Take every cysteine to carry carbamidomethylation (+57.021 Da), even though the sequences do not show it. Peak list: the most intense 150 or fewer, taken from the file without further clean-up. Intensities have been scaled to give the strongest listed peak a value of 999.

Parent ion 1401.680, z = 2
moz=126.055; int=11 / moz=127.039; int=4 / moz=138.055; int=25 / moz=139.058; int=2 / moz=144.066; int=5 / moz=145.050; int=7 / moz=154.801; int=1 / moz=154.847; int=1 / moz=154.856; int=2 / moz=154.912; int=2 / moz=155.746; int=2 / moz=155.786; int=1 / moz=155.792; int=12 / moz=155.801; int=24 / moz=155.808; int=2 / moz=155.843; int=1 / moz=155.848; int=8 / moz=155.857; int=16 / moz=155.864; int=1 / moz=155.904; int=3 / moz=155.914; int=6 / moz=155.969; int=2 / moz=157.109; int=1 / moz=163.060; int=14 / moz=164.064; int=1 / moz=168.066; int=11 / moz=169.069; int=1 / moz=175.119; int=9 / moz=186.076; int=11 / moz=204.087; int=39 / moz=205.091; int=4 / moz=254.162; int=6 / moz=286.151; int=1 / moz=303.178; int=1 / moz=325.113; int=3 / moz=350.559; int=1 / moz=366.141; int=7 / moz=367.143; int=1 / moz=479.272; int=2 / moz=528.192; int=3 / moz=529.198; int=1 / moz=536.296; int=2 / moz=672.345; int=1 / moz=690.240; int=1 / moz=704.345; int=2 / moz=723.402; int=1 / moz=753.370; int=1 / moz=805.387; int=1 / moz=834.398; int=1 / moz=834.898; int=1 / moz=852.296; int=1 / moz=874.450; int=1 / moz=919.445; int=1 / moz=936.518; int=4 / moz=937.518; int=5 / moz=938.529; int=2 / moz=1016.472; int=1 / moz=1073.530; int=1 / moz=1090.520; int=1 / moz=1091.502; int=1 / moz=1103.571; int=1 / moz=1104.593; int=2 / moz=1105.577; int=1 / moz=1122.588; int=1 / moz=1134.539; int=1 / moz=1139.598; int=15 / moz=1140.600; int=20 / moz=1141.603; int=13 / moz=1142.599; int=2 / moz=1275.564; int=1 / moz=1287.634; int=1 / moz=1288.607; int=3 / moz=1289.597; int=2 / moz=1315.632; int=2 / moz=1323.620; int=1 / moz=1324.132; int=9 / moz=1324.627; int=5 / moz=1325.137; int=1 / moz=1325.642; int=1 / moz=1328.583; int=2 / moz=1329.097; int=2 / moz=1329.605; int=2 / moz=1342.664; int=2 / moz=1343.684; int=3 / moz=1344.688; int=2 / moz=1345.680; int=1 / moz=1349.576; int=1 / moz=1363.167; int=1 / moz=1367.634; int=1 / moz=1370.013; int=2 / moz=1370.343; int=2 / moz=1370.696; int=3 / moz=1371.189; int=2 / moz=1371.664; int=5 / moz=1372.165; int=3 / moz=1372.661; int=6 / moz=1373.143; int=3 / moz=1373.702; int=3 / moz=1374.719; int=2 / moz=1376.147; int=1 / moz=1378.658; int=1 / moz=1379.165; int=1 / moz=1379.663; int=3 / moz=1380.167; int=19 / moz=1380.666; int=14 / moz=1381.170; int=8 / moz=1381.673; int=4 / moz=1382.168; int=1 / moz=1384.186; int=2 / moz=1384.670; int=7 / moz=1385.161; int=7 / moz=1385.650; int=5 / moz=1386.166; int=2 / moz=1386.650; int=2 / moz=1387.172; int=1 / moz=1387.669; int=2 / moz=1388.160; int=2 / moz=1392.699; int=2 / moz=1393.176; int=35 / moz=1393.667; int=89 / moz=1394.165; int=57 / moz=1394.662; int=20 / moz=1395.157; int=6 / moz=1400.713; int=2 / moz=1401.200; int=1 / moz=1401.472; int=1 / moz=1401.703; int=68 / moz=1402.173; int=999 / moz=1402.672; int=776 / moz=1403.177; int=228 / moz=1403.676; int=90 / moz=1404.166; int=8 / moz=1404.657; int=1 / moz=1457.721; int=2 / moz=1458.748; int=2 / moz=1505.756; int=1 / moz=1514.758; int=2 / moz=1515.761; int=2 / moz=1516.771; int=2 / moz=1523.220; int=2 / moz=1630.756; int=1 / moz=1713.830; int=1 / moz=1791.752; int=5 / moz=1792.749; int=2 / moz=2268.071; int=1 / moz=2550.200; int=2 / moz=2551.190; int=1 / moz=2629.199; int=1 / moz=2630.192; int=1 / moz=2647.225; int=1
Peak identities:
y1 +R	175.119
y2 +Q	303.178
y6	704.345
y7 +T	805.387
y8 +N	919.445
y10 +GN	1090.520
y12 +PT	1288.607
y15 +IGG	1515.761
y28++	1323.620
b2 +RP	254.162
b4 +PQ	479.272
b5 +G	536.296
b14	1287.634
b16 +IG	1457.721
b17 +G	1514.758
y1-H2O	157.109
y2-NH3	286.151
y9-NH3	1016.472
y13-NH3	1328.583
y17-NH3	1713.830
y28-NH3	2629.199
p-H2O++	1392.699
p-NH3++	1393.176
p-NH3++ 13C	1393.667
p-NH3++ 13C2	1394.165
p-NH3++ 13C3	1394.662
y15 13C	1516.771
y28-NH3 13C	2630.192
Sequences that fit:
  RPPQGPPGGGGNTNIGGPTGNNTAGSWQR, probable
PTMs: none; Molecular formula: C116H180N42O40; Matched intensity: 9%; Bond coverage: 13 of 28; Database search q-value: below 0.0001; Protein match: Uncharacterized protein (A0A8R1WHV7); Position in protein: 1068-1096; Protein's organism: Bombyx mori; Order not shown by the fragments: P3-Q4, P6-N14, I15-G16, P18-T19, G20-N21, A24-W27

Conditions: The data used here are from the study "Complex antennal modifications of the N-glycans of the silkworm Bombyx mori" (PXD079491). Organism of origin: Bombyx mori. Conditions of this sample: extract: HILIC glycopeptide enrichment, trypsin in-solution digest. Protease used: trypsin. Mass spectrometer Q Exactive HF, fragmentation HCD.